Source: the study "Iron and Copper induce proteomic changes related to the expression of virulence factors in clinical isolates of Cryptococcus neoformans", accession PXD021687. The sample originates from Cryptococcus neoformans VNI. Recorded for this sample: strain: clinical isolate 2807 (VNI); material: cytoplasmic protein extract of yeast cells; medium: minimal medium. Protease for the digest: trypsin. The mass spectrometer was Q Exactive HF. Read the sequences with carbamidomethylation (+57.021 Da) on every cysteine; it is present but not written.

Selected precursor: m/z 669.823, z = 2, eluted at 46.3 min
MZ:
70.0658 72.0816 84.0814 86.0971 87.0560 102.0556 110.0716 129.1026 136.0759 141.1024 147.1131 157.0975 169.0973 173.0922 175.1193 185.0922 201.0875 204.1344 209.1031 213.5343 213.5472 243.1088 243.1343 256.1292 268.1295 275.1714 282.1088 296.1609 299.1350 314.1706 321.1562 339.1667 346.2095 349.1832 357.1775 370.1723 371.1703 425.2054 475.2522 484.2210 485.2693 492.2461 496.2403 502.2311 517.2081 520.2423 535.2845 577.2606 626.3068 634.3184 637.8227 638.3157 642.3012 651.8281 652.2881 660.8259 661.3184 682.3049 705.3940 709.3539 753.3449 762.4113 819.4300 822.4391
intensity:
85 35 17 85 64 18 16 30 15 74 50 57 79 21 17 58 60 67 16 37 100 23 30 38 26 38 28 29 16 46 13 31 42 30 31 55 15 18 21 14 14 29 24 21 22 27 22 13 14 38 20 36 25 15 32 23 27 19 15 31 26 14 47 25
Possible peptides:
#1 SPNAM[+15.9949]LAYEAAGK 99%
Molecular formula: C57H91N15O20S
Monoisotopic mass: 1337.6286 Da
Share of listed intensity explained: 42%
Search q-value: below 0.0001
Neutral mass: 1337.631 Da
Order not shown by the fragments: none
Annotated peaks: 147.1131 [y1], 204.1344 [y2], 275.1714 [y3], 346.2095 [y4], 475.2522 [y5], 638.3157 [y6], 709.3539 [y7], 822.4391 [y8], 626.3068 [y12++], 185.0922 [b2], 299.1350 [b3], 370.1723 [b4], 517.2081 [b5], 129.1026 [y1-H2O], 282.1088 [b3-NH3], 157.0975 [a2], 637.8227 [p-CH4SO++], 70.0658 [imm. P], 84.0814 [imm. K-NH3], 86.0971 [imm. L/I], 87.0560 [imm. N], 102.0556 [imm. E], 136.0759 [imm. Y]